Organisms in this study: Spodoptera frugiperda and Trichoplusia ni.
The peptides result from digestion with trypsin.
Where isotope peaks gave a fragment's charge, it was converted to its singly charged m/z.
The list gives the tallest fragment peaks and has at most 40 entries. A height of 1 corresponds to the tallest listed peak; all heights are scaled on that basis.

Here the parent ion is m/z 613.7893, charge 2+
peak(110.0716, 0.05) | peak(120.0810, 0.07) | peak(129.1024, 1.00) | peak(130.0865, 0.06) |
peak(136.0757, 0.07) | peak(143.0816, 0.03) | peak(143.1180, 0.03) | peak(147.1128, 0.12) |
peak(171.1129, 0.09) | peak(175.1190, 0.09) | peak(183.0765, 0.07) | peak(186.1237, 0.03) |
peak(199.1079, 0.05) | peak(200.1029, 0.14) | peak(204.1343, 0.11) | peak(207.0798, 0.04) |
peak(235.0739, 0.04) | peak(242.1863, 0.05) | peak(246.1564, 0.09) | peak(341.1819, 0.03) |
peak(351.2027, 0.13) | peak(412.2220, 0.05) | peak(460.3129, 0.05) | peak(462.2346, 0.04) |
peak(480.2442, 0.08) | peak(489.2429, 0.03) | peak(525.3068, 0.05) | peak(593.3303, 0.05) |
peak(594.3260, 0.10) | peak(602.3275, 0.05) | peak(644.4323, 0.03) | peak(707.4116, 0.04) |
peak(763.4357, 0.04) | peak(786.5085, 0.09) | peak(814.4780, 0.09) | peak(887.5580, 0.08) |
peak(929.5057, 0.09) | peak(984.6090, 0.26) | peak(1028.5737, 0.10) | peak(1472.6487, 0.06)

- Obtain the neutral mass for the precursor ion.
  Applying (m/z − 1.00728) × 2 yields 1225.564 Da.

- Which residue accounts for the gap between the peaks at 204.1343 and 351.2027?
  The distance between the peaks is 147.0684, which fits the residue mass of phenylalanine (F), 147.0684.

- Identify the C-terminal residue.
  Lysine (K)

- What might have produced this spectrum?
  M[Oxidation]SNDGLIEFGK (prob. 0.99)

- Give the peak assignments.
  147.1128	y1
204.1343	y2
351.2027	y3
480.2442	y4
593.3303	y5
763.4357	y7
235.0739	b2
129.1024	y1-H2O
130.0865	y1-NH3
186.1237	y2-H2O
462.2346	y4-H2O
207.0798	a2
120.0810	imm(F)